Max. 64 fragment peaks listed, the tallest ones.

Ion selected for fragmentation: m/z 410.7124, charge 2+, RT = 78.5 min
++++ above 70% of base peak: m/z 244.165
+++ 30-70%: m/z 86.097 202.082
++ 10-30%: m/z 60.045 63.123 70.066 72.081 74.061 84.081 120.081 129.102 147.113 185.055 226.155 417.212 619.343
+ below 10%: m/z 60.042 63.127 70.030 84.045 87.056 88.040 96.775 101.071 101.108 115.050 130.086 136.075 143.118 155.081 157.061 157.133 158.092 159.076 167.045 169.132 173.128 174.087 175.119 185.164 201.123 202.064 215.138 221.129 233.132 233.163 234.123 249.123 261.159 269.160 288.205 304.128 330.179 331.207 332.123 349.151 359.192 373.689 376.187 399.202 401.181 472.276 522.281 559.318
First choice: SNFIDPK
Chance of being right: 98%
Precursor error: -2.9 ppm; Backbone bonds with an ion: 5 of 6; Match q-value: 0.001; Precursor neutral mass: 819.410 Da; Specificity: one end was not made by the enzyme; Residues whose order the peaks leave open: S1-N2
Assigned peaks: 244.165 -> y2 | 86.097 -> Imm-L/I | 202.082 -> b2 | 60.045 -> a1 | 129.102 -> y1-H2O | 120.081 -> Imm-F | 70.066 -> Imm-P | 84.081 -> Imm-K-NH3 | 226.155 -> y2-H2O | 147.113 -> y1 | 185.055 -> b2-NH3 | 619.343 -> y5 | 359.192 -> y3 | 349.151 -> b3 | 376.187 -> internal FID | 130.086 -> y1-NH3 | 472.276 -> y4 | 87.056 -> Imm-N | 233.163 -> internal FI-CO | 101.108 -> Imm-K | 88.040 -> Imm-D | 174.087 -> a2 | 332.123 -> b3-NH3 | 261.159 -> internal FI

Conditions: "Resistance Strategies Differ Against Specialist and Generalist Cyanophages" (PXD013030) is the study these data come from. The sample: organism: Synechococcus; treatment: cyanophage infection. Digestion of the proteins employed trypsin. Fragmentation by HCD; spectra measured on Q Exactive.